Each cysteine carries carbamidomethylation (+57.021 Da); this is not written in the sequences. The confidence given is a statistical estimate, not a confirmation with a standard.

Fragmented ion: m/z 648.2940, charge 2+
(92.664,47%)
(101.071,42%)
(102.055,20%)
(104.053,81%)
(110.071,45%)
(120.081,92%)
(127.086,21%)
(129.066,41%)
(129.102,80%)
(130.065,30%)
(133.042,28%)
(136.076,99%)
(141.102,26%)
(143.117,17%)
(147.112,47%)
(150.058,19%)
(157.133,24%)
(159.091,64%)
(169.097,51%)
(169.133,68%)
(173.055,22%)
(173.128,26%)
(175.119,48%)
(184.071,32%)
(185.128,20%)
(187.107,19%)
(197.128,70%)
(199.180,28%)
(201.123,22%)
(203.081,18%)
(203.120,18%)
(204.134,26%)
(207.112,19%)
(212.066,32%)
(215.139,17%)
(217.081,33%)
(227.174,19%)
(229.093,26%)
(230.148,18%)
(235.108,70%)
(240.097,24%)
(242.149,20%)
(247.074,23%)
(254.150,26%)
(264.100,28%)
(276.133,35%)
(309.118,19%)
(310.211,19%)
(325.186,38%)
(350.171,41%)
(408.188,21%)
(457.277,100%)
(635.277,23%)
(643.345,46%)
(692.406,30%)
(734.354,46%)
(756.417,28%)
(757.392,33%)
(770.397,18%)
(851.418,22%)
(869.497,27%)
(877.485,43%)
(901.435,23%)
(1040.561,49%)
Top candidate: TDTKPVQMMNM (0.80)
Precursor neutral mass: 1294.573 Da
Assignments: 150.058 y1+; 264.100 y2+; 217.081 b2+; 770.397 b7+; 901.435 b8+; 247.074 y2-NH3+; 101.071 immonium Q; 104.053 immonium M

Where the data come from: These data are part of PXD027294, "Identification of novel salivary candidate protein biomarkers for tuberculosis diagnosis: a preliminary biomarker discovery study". The biological material was derived from Homo sapiens. The sample: material: saliva. Peptides were produced with trypsin as the protease. MS2 spectra: HCD, acquired on Q Exactive.